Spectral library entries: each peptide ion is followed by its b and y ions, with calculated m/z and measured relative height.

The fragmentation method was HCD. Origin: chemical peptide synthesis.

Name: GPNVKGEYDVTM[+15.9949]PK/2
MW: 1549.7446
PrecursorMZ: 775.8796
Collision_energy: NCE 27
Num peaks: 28
147.113 10 y1
155.081 40 b2
244.166 609 y2
269.124 280 b3
368.193 619 b4
391.201 90 y3
492.249 90 y4
496.288 170 b5
553.309 70 b6
591.317 220 y5
592.287 160 y10²⁺
641.821 130 y11²⁺
654.300 20 b12²⁺
682.352 120 b7
698.842 120 y12²⁺
706.344 90 y6
747.369 70 y13²⁺
845.415 30 b8
869.407 150 y7
960.442 180 b9
998.450 100 y8
1055.471 999 y9
1059.510 70 b10
1160.558 80 b11
1183.566 519 y10
1282.635 100 y11
1307.594 240 b12
1396.678 20 y12

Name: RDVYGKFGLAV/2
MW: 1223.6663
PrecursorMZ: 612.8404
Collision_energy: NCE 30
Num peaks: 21
118.086 95 y1
189.123 500 y2
272.135 214 b2
302.207 48 y3
359.229 48 y4
360.195 71 b6²⁺
371.204 333 b3
433.730 190 b7²⁺
462.240 428 b8²⁺
518.782 738 b9²⁺
534.267 761 b4
554.301 928 b10²⁺
591.289 428 b5
634.392 48 y6
691.414 95 y7
719.383 999 b6
854.477 48 y8
866.452 333 b7
923.473 262 b8
953.545 48 y9
1036.557 166 b9

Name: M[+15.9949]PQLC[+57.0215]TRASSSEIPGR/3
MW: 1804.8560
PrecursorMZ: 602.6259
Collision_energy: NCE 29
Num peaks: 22
165.100 68 y3²⁺
175.119 91 y1
245.095 182 b2
329.193 409 y3
373.154 114 b3
442.277 204 y4
486.238 68 b4
530.281 91 y10²⁺
571.320 204 y5
574.763 23 b10²⁺
580.805 318 y11²⁺
658.352 114 y6
660.820 818 y12²⁺
682.800 23 b12²⁺
717.362 999 y13²⁺
739.342 23 b13²⁺
745.384 114 y7
781.391 749 y14²⁺
787.869 45 b14²⁺
829.918 840 y15²⁺
832.416 68 y8
903.453 45 y9

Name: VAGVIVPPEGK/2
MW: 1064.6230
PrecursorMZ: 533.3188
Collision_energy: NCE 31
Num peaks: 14
147.113 10 y1
171.113 160 b2
204.134 20 y2
228.134 290 b3
327.203 140 b4
430.230 50 y4
440.287 90 b5
527.282 999 y5
539.355 10 b6
626.351 260 y6
739.435 270 y7
838.503 20 y8
895.525 160 y9
966.562 50 y10

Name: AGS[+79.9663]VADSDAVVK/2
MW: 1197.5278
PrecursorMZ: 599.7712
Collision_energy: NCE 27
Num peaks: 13
129.066 20 b2
147.113 120 y1
246.181 90 y2
296.064 70 b3
345.250 30 y3
402.709 30 y8²⁺
416.287 50 y4
452.243 20 y9²⁺
531.314 30 y5
618.346 180 y6
733.373 400 y7
804.410 999 y8
903.478 90 y9

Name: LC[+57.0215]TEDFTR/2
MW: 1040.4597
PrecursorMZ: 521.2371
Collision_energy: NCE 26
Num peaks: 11
175.119 20 y1
274.122 330 b2
276.167 20 y2
375.170 20 b3
423.235 60 y3
464.695 270 y7²⁺
504.212 10 b4
538.262 110 y4
667.305 180 y5
768.352 999 y6
928.383 200 y7

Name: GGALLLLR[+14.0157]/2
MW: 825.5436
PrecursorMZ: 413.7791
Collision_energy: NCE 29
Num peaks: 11
115.050 40 b2
186.087 330 b3
189.135 210 y1
299.171 180 b4
302.219 190 y2
412.255 40 b5
415.303 699 y3
528.387 999 y4
638.424 10 b7
641.471 280 y5
712.508 20 y6

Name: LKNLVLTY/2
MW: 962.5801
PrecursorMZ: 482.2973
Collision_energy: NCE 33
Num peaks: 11
182.081 999 y1
242.186 120 b2
283.129 779 y2
356.229 120 b3
391.760 20 b7²⁺
396.213 30 y3
469.313 160 b4
568.382 330 b5
681.466 170 b6
782.513 80 b7
850.503 30 y7

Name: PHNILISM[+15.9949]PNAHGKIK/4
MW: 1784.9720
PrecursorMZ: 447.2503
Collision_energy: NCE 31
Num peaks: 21
147.113 170 y1
231.627 20 b4²⁺
235.119 609 b2
260.197 90 y2
288.169 10 b5²⁺
349.162 569 b3
384.230 20 y7²⁺
388.292 20 y3
432.756 619 y8²⁺
445.313 140 y4
462.246 999 b4
506.274 160 y9²⁺
549.790 320 y10²⁺
575.330 589 b5
582.372 140 y5
606.332 190 y11²⁺
653.409 90 y6
662.874 10 y12²⁺
688.414 20 b6
767.452 80 y7
864.505 819 y8